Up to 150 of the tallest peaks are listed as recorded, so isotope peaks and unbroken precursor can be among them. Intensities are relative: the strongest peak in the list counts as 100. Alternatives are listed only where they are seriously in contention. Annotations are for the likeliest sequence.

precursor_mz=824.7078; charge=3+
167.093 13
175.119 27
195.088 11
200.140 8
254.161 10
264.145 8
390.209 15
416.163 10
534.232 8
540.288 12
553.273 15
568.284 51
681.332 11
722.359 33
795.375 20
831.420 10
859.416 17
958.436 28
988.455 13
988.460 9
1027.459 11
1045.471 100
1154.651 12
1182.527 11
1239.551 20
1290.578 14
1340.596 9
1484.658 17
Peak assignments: 167.09 [GH-CO internal]; 175.12 [y1]; 195.09 [GH internal]; 390.21 [y3]; 540.29 [a5]; 553.27 [y4]; 568.28 [b5]; 681.33 [y5]; 722.36 [b7]; 795.38 [y6]; 831.42 [a8]; 859.42 [b8]; 958.44 [y7]; 988.46 [b9]; 1182.53 [y9]; 1239.55 [y10]; 1290.58 [b13]; 1340.60 [y11]; 1484.66 [y13]
Rank 1: (cam)-RPGAEPGHEGSTGHSYNQYSQR
Chance of being right: 0.75
Neutral mass: 2471.102 Da

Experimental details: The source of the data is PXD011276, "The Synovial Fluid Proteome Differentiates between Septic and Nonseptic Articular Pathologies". The sample was prepared from Equus caballus. Conditions of this sample: material: synovial fluid; health: osteochondrosis; extract: ProteoMiner low-abundance protein enrichment, on-bead tryptic digest. Protease for the digest: trypsin. These spectra were measured on Q Exactive.